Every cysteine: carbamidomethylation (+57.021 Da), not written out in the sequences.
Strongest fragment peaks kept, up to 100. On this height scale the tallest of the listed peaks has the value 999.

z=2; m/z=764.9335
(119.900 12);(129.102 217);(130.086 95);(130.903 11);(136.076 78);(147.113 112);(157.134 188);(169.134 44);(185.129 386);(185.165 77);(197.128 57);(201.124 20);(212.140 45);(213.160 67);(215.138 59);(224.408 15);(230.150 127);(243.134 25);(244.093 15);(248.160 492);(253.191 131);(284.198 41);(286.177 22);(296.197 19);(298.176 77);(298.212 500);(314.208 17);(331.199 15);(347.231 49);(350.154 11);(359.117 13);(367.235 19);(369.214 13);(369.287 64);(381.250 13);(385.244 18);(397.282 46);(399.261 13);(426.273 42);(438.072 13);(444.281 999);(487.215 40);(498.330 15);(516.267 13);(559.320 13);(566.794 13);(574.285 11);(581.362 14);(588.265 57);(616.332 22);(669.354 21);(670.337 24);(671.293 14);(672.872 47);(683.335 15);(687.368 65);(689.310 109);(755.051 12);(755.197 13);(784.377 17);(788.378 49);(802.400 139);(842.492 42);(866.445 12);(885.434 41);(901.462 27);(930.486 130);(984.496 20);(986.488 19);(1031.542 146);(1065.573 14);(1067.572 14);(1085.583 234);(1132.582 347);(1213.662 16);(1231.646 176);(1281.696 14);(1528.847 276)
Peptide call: LAIVTTKDQDPVTK
Posterior probability: 99%
Lower-ranked matches: none
Mods: none | Formula: C67H117N17O23 | Precursor error: +1.1 ppm | Backbone bonds with an ion: 12 of 13 | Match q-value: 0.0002 | Neutral mass: 1527.852 Da
Interpreted peaks:
147.113 y1
248.160 y2
347.231 y3
444.281 y4
559.320 y5
687.368 y6
802.400 y7
930.486 y8
1031.542 y9
516.267 y9^2
1132.582 y10
566.794 y10^2
1231.646 y11
616.332 y11^2
672.872 y12^2
185.129 b2
298.212 b3
397.282 b4
498.330 b5
842.492 b8
1085.583 b10
1281.696 b12
129.102 y1-H2O
130.086 y1-NH3
230.150 y2-H2O
426.273 y4-H2O
669.354 y6-H2O
670.337 y6-NH3
784.377 y7-H2O
1213.662 y11-H2O
581.362 b6-H2O
1067.572 b10-H2O
157.134 a2
369.287 a4
169.134 PV-CO internal
185.165 IV-CO internal
197.128 PV internal
201.124 VT internal
213.160 IV internal
244.093 DQ internal
284.198 AIV internal
296.197 IVT-H2O internal
298.176 PVT internal
314.208 IVT internal
331.199 TTK internal
359.117 DQD internal
385.244 AIVT internal
487.215 KDQD internal

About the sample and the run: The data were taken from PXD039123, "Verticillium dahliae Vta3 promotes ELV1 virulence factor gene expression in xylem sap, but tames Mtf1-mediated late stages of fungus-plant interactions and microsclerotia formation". The sample comes from Verticillium dahliae JR2. Conditions of this sample: strain: JR2; material: mycelium; medium: potato dextrose medium; time: 5 days growth; extract: GFP-Trap pull-down eluate. The peptides result from digestion with trypsin. The instrument was Q Exactive HF. Fragment peaks have been charge-reduced to 1+ wherever their charge could be determined.